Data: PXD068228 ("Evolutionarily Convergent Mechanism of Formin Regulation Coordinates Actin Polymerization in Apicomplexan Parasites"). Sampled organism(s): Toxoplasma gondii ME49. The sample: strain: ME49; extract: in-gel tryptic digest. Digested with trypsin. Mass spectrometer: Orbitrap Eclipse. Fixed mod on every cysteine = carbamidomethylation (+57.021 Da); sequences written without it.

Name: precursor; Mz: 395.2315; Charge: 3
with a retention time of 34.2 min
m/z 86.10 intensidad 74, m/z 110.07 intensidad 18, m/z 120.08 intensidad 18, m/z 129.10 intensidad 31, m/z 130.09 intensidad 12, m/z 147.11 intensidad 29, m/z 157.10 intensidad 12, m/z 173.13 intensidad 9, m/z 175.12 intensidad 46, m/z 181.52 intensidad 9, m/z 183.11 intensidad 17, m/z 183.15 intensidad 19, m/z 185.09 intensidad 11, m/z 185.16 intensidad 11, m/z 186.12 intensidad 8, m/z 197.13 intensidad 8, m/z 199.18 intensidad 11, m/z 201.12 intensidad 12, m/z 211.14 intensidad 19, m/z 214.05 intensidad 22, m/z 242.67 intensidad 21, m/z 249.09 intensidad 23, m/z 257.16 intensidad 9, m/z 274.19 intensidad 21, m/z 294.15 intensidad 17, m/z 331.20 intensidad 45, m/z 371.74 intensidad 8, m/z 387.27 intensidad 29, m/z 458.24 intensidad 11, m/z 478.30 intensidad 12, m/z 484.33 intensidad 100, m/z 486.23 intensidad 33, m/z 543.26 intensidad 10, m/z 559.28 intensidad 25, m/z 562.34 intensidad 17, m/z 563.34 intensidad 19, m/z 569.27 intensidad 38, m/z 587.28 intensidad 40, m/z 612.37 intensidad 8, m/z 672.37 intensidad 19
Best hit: AREETLPLVR
Confidence in the match: very high, 99%
Modifications: none | Molecular formula: C51H90N16O16 | Precursor mass error: +0.5 ppm | Intensity explained: 54% | Cleavages seen: 6 of 9 | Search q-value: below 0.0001 | Species: Toxoplasma gondii | Neutral mass: 1182.673 Da | Order not shown by the fragments: A1-E4
Explained peaks:
175.12,y(1)
274.19,y(2)
387.27,y(3)
484.33,y(4)
242.67,y(4) 2+
486.23,b(4)
587.28,b(5)
257.16,y(2)-NH3
569.27,b(5)-H2O
458.24,a(4)
559.28,a(5)
183.15,int(LP-CO)
211.14,int(LP)
86.10,immonium L/I